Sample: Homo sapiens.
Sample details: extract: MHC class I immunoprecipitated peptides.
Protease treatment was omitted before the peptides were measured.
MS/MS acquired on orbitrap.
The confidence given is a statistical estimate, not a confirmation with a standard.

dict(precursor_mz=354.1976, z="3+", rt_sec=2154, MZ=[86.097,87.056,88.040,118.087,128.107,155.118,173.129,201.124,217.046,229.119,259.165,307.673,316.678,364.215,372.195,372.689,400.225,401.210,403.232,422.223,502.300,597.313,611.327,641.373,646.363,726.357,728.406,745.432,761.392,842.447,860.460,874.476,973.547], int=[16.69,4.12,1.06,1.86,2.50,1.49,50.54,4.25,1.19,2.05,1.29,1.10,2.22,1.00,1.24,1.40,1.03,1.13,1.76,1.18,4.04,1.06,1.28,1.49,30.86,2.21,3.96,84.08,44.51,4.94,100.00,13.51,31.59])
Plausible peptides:
1. SLDSRVREV: 99%
Mods: none
Chemical formula: C43H77N15O16
Calculated monoisotopic mass: 1059.5673 Da
Explained intensity: 73%
Bonds covered: 6 of 8
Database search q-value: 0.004
Residues the ladder does not order: S4-R5, R7-E8
Fragment annotation:
86.097 → imm. L/I
88.040 → imm. D
118.087 → y1
173.129 → a2
201.124 → b2
229.119 → y2-18
364.215 → y6-18^2+
403.232 → y3
422.223 → y7-17^2+
502.300 → y4
641.373 → y5-17
728.406 → y6-17
745.432 → y6
842.447 → y7-18
860.460 → y7
973.547 → y8